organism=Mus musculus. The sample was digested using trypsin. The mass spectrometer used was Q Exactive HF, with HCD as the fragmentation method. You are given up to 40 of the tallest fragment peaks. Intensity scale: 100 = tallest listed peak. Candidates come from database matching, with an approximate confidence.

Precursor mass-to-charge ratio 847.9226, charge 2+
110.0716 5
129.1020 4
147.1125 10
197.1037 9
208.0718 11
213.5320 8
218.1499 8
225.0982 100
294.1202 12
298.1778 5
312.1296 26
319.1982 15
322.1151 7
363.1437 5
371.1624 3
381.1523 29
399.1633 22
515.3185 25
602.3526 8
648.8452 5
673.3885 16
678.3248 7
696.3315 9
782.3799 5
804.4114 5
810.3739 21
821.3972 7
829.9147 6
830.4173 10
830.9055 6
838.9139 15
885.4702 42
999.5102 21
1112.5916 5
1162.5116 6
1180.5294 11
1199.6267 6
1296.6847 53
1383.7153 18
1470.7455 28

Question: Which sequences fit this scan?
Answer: SHSSPSLNPDASPVTAK (almost certain)

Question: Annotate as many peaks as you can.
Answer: 110.0716 [imm. H]; 129.1020 [y1-H2O]; 147.1125 [y1]; 197.1037 [a2]; 218.1499 [y2]; 225.0982 [b2]; 294.1202 [b3-H2O]; 298.1778 [internal PSL]; 312.1296 [b3]; 319.1982 [y3]; 381.1523 [b4-H2O]; 399.1633 [b4]; 515.3185 [y5]; 602.3526 [y6]; 648.8452 [y13++]; 673.3885 [y7]; 678.3248 [b7-H2O]; 696.3315 [b7]; 782.3799 [a8]; 804.4114 [y16++]; 810.3739 [b8]; 838.9139 [precursor-H2O++]; 885.4702 [y9]; 999.5102 [y10]; 1112.5916 [y11]; 1162.5116 [b12-H2O]; 1180.5294 [b12]; 1199.6267 [y12]; 1296.6847 [y13]; 1383.7153 [y14]; 1470.7455 [y15]

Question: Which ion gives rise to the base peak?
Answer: m/z 225.0982: b2, the first 2 residues (SH), charge 1+.